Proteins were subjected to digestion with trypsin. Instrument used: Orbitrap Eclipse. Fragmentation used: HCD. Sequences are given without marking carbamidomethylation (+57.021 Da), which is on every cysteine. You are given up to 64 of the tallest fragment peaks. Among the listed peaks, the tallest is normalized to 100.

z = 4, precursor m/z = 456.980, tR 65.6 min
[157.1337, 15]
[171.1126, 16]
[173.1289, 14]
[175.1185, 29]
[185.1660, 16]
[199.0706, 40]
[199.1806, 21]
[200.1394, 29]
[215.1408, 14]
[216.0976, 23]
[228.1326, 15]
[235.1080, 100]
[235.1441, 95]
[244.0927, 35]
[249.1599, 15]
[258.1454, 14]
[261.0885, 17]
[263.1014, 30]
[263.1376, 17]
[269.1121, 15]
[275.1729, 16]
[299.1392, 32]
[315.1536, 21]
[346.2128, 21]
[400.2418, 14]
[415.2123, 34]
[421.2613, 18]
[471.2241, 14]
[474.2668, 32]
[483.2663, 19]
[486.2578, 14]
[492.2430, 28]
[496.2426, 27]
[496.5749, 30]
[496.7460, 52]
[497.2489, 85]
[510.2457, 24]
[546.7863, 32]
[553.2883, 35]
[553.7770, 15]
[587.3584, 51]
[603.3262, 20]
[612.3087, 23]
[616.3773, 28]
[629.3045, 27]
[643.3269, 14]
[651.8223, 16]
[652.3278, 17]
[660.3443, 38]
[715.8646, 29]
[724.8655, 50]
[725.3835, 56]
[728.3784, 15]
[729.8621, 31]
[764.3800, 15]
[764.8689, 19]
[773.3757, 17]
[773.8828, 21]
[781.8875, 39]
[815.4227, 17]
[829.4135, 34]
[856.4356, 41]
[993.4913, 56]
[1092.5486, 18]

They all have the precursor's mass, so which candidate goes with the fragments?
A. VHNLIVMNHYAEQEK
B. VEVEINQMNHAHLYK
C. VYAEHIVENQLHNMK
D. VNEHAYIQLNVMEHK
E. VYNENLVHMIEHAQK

Answer: E (VYNENLVHMIEHAQK).

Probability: 99%
Matched peaks: a2 = 235.14, y2-NH3 = 258.15, b2 = 263.14, y2 = 275.17, y3 = 346.21, y4 = 483.27, y8(2+) = 497.25, y9(2+) = 546.79, y10(2+) = 603.33, y5 = 612.31, y11-NH3(2+) = 651.82, y11-NH3(2+) M+1 = 652.33, y11(2+) = 660.34, y12-H2O(2+) = 715.86, y12(2+) = 724.87, y6 = 725.38, y13-NH3(2+) = 773.38, y13-NH3(2+) M+1 = 773.88, y13(2+) = 781.89, y7 = 856.44, y8 = 993.49, y9 = 1092.55